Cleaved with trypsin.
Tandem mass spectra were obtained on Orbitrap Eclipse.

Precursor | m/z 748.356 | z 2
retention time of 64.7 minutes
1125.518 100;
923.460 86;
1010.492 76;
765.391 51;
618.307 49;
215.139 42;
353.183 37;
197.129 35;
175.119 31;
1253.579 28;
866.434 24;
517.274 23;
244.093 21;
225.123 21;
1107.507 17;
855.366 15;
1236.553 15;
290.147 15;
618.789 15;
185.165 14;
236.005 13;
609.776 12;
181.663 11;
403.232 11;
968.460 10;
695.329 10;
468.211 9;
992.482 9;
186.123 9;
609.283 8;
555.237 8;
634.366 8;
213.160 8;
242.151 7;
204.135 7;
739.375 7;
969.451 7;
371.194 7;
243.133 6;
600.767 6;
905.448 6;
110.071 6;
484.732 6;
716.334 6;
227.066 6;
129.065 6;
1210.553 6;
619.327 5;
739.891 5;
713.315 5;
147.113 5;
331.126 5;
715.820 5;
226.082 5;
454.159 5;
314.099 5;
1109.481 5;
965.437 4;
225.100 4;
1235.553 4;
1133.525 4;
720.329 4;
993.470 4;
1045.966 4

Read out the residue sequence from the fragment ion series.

The neutral mass of the precursor (m/z 748.356, 2+) is 1494.697 Da.

From a start of water plus a proton (19.018), the y ions read from the C-terminal end:
y1 175.119: +156.101 = R
y2 290.147: +115.028 = D
y3 403.232: +113.085 = L/I
y4 517.274: +114.042 = N
y6 765.391: +248.117 = a gap, perhaps F + T
y7 866.434: +101.043 = T
y8 923.460: +57.026 = G
y9 1010.492: +87.032 = S
y10 1125.518: +115.026 = D
y11 1253.579: +128.061 = Q
Spacing between the final y ion and MH+: 242.13 = a gap, perhaps E + L/I, or K + N

b ions: N-terminus first, starting mass one proton (1.007):
b2 243.133: +242.126 = a gap, perhaps E + L/I, or K + N
b3 371.194: +128.061 = Q

What the steps support is <gap 242.126>QDSGT<gap 248.117>NLDR; they leave the rest open. Read L as L or I.

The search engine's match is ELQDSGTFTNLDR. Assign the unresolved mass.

242.126 Da is EL, whose residues add up to 242.127.
248.117 Da is FT, whose residues add up to 248.116.
Whole peptide: calculated 1494.695 Da, measured 1494.697.

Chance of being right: 0.99
Annotated peaks: 175.119 y1; 215.139 a2; 225.123 b2-H2O; 242.151 LQ internal; 243.133 b2; 244.093 QD internal; 290.147 y2; 331.126 QDS internal; 353.183 b3-H2O; 371.194 b3; 403.232 y3; 468.211 b4-H2O; 517.274 y4; 555.237 b5-H2O; 713.315 b7-H2O; 765.391 y6; 866.434 y7; 905.448 y8-H2O; 923.460 y8; 992.482 y9-H2O; 993.470 y9-NH3; 1010.492 y9; 1107.507 y10-H2O; 1125.518 y10; 1236.553 y11-NH3; 1253.579 y11